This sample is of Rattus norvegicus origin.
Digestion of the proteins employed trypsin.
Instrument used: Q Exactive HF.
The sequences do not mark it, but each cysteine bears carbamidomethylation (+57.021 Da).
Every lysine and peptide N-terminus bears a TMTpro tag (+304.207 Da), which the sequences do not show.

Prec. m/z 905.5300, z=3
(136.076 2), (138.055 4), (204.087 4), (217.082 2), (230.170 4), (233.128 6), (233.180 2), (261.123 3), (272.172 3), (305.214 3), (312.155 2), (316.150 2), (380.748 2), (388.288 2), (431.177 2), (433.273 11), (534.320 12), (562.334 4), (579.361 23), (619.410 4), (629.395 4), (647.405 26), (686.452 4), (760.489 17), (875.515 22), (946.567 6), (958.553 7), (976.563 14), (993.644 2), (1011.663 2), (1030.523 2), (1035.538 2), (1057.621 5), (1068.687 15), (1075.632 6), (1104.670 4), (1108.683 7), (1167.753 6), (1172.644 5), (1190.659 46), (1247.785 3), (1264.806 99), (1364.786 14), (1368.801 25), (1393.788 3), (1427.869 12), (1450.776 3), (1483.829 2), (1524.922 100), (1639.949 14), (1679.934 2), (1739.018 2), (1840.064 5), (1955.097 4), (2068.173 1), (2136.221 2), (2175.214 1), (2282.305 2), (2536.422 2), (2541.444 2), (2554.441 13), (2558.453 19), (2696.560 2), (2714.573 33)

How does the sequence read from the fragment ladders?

The neutral mass calculated from the precursor m/z 905.5300 and charge 3+ is 2713.568 Da.

Starting from water plus a proton (19.018), the y series reads from the C-terminus:
y2 272.172: +253.154 = a gap that fits P + R (order open)
y? 579.361: +307.189 = a gap that this step does not resolve
y? 1011.663: +432.302 = K(+304.21)
y? 1068.687: +57.024 = G
y? 1167.753: +99.066 = V
y? 1264.806: +97.053 = P
y? 1427.869: +163.063 = Y
y? 1524.922: +97.053 = P
y? 1639.949: +115.027 = D
y? 1739.018: +99.069 = V
y? 1840.064: +101.046 = T
y? 1955.097: +115.033 = D
y? 2068.173: +113.076 = L/I
y? 2282.305: +214.132 = a gap that fits L/I + T (order open)
Difference between MH+ and the last y ion: 432.27 = Q with the terminal +304.21

For the b series, read from the N-terminus and start from a proton (1.007):
b1 433.273: +432.266 = Q with the terminal +304.21
b2 534.320: +101.047 = T
b3 647.405: +113.085 = L/I
b4 760.489: +113.084 = L/I
b5 875.515: +115.026 = D
b6 976.563: +101.048 = T
b7 1075.632: +99.069 = V
b8 1190.659: +115.027 = D
b10 1450.776: +260.117 = a gap that fits L/I + M(+15.99), or P + Y (order open)
b? 2136.221: +685.445 = a gap that this step does not resolve

These singly charged ions give only part of the sequence: QTLLDTVDPYPVGK[307.189 Da][253.154 Da]. Mass does not tell L from I, so L stands for either.

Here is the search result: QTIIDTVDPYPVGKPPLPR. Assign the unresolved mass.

- PPL: calculated 307.190, observed 307.189
- PR: calculated 253.154, observed 253.154
Its calculated mass is 2713.566 Da, and the precursor gives 2713.568.

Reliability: very high, 99%
Interpreted peaks:
- 136.076: imm. Y
- 217.082: int DT
- 233.128: int PY-CO
- 261.123: int PY
- 272.172: y2
- 305.214: whole tag
- 312.155: int VDP
- 316.150: int DTV
- 431.177: int DTVD
- 433.273: b1
- 534.320: b2
- 562.334: y5-NH3
- 579.361: y5
- 619.410: a3
- 629.395: b3-H2O
- 647.405: b3
- 686.452: int PVGK
- 760.489: b4
- 875.515: b5
- 946.567: int PYPVGK
- 958.553: b6-H2O
- 976.563: b6
- 1011.663: y6
- 1057.621: b7-H2O
- 1068.687: y7
- 1075.632: b7
- 1167.753: y8
- 1172.644: b8-H2O
- 1190.659: b8
- 1247.785: y9-NH3
- 1264.806: y9
- 1427.869: y10
- 1450.776: b10
- 1524.922: y11
- 1639.949: y12
- 1739.018: y13
- 1840.064: y14
- 1955.097: y15
- 2068.173: y16
- 2136.221: b14
- 2282.305: y18
- 2714.573: parent